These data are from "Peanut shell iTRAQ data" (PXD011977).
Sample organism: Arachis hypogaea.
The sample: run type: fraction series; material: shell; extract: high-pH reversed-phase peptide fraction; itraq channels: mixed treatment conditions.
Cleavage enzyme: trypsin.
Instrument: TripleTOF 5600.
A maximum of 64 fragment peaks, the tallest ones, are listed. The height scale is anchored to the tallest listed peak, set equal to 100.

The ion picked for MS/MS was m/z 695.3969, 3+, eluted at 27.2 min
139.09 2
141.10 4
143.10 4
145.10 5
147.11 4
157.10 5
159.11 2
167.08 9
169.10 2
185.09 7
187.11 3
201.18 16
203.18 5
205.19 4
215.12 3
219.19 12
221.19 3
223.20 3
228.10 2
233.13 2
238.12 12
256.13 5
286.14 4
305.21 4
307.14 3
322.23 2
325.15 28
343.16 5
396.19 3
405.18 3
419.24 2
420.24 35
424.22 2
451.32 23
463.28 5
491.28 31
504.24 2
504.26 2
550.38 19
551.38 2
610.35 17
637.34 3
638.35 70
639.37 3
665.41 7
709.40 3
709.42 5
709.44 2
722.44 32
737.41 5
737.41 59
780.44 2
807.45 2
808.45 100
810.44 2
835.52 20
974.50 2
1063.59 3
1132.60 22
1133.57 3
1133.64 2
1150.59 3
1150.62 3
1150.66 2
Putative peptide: (itraq8)-DAFVAPSASVIGDVK(itraq8) [very high, 99%]
Formula: C80[13C]14H154N22[15N]2O28
Calculated mass: 2083.1775 Da
Precursor error: -4.1 ppm
Taxon: Arachis hypogaea
Neutral mass: 2083.169 Da
Fragment ions:
139.09 2 none
141.10 4 internal AP-CO
143.10 4 none
145.10 5 none
147.11 4 none
157.10 5 internal PS-CO
159.11 2 internal SV-CO
167.08 9 internal PS-H2O
169.10 2 internal AP
185.09 7 internal PS
187.11 3 internal SV
201.18 16 none
203.18 5 none
205.19 4 none
215.12 3 none
219.19 12 none
221.19 3 none
223.20 3 none
228.10 2 none
233.13 2 none
238.12 12 internal APS-H2O
256.13 5 internal APS
286.14 4 internal IGD
305.21 4 none
307.14 3 none
322.23 2 none
325.15 28 none
343.16 5 internal PSAS
396.19 3 none
405.18 3 none
419.24 2 none
420.24 35 b1
424.22 2 none
451.32 23 y1
463.28 5 a2
491.28 31 b2
504.24 2 none
504.26 2 none
550.38 19 y2
551.38 2 none
610.35 17 a3
637.34 3 none
638.35 70 b3
639.37 3 none
665.41 7 y3
709.40 3 none
709.42 5 a4
709.44 2 none
722.44 32 y4
737.41 5 none
737.41 59 b4
780.44 2 none
807.45 2 none
808.45 100 b5
810.44 2 none
835.52 20 y5
974.50 2 none
1063.59 3 b8
1132.60 22 b9-H2O
1133.57 3 none
1133.64 2 none
1150.59 3 b9
1150.62 3 none
1150.66 2 none